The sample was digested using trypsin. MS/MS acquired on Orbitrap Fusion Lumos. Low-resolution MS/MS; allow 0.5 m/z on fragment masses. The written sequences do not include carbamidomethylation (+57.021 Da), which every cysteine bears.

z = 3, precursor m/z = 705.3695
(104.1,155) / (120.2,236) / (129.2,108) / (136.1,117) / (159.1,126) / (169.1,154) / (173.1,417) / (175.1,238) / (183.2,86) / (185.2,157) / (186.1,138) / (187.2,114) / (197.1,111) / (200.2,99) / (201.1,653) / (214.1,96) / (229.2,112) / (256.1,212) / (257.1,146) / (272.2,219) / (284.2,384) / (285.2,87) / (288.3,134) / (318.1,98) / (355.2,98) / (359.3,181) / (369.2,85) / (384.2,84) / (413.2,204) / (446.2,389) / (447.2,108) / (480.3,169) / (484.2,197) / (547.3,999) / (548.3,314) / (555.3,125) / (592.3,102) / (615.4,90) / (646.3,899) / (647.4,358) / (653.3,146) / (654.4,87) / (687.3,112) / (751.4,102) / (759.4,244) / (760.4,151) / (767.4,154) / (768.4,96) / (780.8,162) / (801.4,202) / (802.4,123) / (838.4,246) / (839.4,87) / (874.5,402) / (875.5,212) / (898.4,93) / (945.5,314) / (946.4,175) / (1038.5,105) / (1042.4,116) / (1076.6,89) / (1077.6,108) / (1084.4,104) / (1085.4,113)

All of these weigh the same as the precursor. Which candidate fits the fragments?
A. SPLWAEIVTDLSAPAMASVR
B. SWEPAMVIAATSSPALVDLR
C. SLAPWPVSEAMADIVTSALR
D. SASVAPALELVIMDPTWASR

C. In terms of matched b and y ions, the counts are 7 for A, 4 for B, 18 for C and 6 for D.

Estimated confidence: confident
Matched peaks: y1 at 175.1, y2 at 288.3, y3 at 359.3, y4 at 446.2, y5 at 547.3, y6 at 646.3, y7 at 759.4, y8 at 874.5, y9 at 945.5, y10 at 1076.6, b2 at 201.1, b3 at 272.2, b4 at 369.2, b5 at 555.3, b7 at 751.4, b8 at 838.4, b10 at 1038.5, a2 at 173.1, M immonium at 104.1, W immonium at 159.1, y4 isotope at 447.2, y5 isotope at 548.3, y6 isotope at 647.4, y7 isotope at 760.4, b8 isotope at 839.4, y8 isotope at 875.5, y9 isotope at 946.4